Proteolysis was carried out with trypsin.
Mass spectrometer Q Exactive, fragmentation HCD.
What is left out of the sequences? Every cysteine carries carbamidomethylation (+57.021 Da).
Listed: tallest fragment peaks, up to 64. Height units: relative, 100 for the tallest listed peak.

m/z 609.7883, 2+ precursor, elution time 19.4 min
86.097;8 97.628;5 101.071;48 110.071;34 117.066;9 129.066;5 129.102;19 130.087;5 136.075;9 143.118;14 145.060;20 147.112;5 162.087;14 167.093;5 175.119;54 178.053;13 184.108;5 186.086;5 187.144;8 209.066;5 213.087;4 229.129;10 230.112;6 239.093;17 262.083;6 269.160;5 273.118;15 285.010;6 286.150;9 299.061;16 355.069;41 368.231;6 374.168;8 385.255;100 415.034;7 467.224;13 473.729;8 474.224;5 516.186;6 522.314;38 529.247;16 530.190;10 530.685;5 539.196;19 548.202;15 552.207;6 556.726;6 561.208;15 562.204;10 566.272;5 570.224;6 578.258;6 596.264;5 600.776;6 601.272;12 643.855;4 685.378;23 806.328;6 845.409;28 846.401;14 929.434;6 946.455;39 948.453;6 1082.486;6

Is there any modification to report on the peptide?
Nope.

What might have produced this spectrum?
SGQTCYHPIR
Certainty: confident

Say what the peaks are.
385.255 -> y3+, 175.119 -> y1+, 101.071 -> imm Q, 946.455 -> y7+, 522.314 -> y4+, 110.071 -> imm H, 845.409 -> y6+, 685.378 -> y5+, 145.060 -> b2+, 529.247 -> y8-NH3++, 273.118 -> b3+, 601.272 -> prec-NH3++, 562.204 -> internal-TCYH, 117.066 -> a2+, 136.075 -> imm Y, 86.097 -> imm L/I, 473.729 -> y7++, 374.168 -> b4+, 929.434 -> y7-NH3+, 516.186 -> b5-H2O+, 262.083 -> internal-TC, 230.112 -> internal-QT, 600.776 -> prec-H2O++, 368.231 -> y3-NH3+, 566.272 -> y9++, 186.086 -> internal-GQ

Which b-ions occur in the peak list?
b2, b3 and b4.

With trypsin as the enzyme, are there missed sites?
Count: 0.